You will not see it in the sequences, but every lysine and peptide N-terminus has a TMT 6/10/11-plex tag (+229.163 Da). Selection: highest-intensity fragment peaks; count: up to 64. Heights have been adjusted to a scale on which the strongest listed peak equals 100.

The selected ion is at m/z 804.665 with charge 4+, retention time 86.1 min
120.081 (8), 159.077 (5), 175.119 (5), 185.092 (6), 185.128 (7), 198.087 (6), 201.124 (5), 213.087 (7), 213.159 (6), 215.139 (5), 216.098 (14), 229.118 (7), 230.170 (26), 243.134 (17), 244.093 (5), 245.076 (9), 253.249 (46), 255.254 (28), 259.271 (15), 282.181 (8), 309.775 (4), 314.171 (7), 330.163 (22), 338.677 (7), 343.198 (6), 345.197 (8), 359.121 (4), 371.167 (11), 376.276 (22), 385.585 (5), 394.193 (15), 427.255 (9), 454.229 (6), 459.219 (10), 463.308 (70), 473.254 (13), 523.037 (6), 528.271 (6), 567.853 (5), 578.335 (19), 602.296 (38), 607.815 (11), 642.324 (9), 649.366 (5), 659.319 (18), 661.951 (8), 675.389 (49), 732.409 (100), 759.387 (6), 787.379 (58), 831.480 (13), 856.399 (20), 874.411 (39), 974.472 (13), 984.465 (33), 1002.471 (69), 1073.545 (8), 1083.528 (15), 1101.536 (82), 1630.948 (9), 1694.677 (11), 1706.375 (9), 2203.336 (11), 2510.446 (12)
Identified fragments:
376.276 → y1 +K
463.308 → y2 +S
578.335 → y3 +D
675.389 → y4 +P
732.409 → y5 +G
831.480 → y6 +V
345.197 → b1 +D
473.254 → b2 +Q
602.296 → b3 +E
659.319 → b4 +G
787.379 → b5 +Q
874.411 → b6 +S
1002.471 → b7 +Q
1101.536 → b8 +V
856.399 → b6-H2O
984.465 → b7-H2O
1083.528 → b8-H2O
759.387 → a5
974.472 → a7
1073.545 → a8
159.077 → internal SA
185.092 → internal PD-CO
185.128 → internal AL
198.087 → internal QS-H2O
201.124 → internal LS
213.087 → internal PD
213.159 → internal VL
215.139 → internal LE-CO
216.098 → internal QS
229.118 → internal VE
243.134 → internal LE
244.093 → internal EN
245.076 → internal ED
314.171 → internal ALE
343.198 → internal LSAA
359.121 → internal DEN
427.255 → internal ALEI
230.170 → intact tag
Assignment: DQEGQSQVLSAALEIVEDENVGPDSK
Assignment confidence: 0.99
PTMs: only the fixed ones
Chemical formula: C130[13C]8H225N33[15N]2O52
Calculated mass: 3214.6247 Da
Matched intensity: 74%
Backbone bonds with an ion: 14 of 25
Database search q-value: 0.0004
Species: Pisum sativum
Precursor neutral mass: 3214.631 Da
Order not shown by the fragments: L9-N20

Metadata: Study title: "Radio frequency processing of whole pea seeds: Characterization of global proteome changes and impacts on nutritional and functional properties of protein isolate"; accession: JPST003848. This sample is of Lathyrus oleraceus subsp. oleraceus origin. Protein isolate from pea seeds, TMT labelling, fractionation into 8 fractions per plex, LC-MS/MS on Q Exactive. Sample details: material: seed protein isolate. Digestion of the proteins employed trypsin. MS instrument: Q Exactive.